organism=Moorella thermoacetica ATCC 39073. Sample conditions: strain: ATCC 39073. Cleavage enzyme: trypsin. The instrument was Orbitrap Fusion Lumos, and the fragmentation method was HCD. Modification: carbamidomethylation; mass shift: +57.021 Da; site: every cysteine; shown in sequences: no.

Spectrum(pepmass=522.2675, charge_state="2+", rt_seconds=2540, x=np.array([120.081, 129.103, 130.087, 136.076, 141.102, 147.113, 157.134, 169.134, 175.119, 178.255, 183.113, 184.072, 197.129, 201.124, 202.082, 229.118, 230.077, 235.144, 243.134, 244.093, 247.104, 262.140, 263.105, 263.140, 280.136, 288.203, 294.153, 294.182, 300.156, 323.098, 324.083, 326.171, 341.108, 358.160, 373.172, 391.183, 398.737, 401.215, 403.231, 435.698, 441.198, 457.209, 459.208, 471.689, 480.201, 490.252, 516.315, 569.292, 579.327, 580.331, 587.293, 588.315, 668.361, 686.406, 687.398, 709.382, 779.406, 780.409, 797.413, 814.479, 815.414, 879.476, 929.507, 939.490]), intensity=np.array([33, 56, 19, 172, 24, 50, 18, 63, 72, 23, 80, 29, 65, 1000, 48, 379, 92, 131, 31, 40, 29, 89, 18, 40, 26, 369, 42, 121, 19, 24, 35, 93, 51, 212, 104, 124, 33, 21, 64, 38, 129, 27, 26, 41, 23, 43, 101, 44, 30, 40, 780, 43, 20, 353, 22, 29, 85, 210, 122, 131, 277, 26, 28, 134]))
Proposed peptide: DLEVPVEDK
ID confidence: firm, 99%
Molecular formula: C45H74N10O18 | Monoisotopic mass: 1042.5183 Da | Mass error: +2.1 ppm | Intensity explained: 42% | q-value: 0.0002 | Neutral mass: 1042.520 Da | Order not fixed by the main ion series: D1-L2
Assigned peaks:
y1-H2O 129.103
y1-NH3 130.087
y1 147.113
internal VP-CO 169.134
internal VP 197.129
a2 201.124
b2 229.118
internal LE 243.134
y2 262.140
y5++ 294.153
internal EVP 326.171
b3 358.160
y3-H2O 373.172
y3 391.183
internal PVED 441.198
y4 490.252
y5-H2O 569.292
y6-H2O 668.361
y7 815.414
Likely interfering peptide: NDQVALDLR [z=2] - y1 175.119, b2 230.077, y2 288.203, y3 403.231, y4 516.315, y7 814.479, y8 929.507